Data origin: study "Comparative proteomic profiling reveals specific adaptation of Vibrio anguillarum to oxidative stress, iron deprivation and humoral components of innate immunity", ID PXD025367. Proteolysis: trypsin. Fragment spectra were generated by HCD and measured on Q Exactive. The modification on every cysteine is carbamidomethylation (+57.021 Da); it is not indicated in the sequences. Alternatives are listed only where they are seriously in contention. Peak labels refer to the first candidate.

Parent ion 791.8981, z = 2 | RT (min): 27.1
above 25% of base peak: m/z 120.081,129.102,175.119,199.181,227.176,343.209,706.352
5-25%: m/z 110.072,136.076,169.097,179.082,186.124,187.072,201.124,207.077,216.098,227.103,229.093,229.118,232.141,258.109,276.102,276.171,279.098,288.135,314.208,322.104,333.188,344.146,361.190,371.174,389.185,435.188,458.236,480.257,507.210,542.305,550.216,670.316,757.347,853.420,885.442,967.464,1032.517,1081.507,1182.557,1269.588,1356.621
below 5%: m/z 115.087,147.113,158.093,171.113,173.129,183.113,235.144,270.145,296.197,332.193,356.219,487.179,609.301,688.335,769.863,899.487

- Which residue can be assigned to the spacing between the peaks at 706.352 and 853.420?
  For a gap of 147.068, the match is phenylalanine (F), with residue mass 147.068.

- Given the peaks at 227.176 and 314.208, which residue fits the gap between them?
  The separation is 87.032, consistent with serine (S) at residue mass 87.032.

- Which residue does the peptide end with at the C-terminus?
  That is arginine (R).

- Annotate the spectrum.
  175.119  y1 +R
232.141  y2 +G
333.188  y3 +T
480.257  y4 +F
609.301  y5 +E
706.352  y6 +P
853.420  y7 +F
967.464  y8 +N
1081.507  y9 +N
1182.557  y10 +T
1269.588  y11 +S
1356.621  y12 +S
227.176  b2 +IL
314.208  b3 +S
158.093  y1-NH3
296.197  b3-H2O
199.181  a2
173.129  internal LS-CO
183.113  internal LS-H2O
201.124  internal LS
216.098  internal TN
227.103  internal PE
229.093  internal NN
435.188  internal EFTG
120.081  immonium F

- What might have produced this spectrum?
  {"ILSSTNNFPEFTGR": "99%"}

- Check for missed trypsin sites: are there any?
  None present.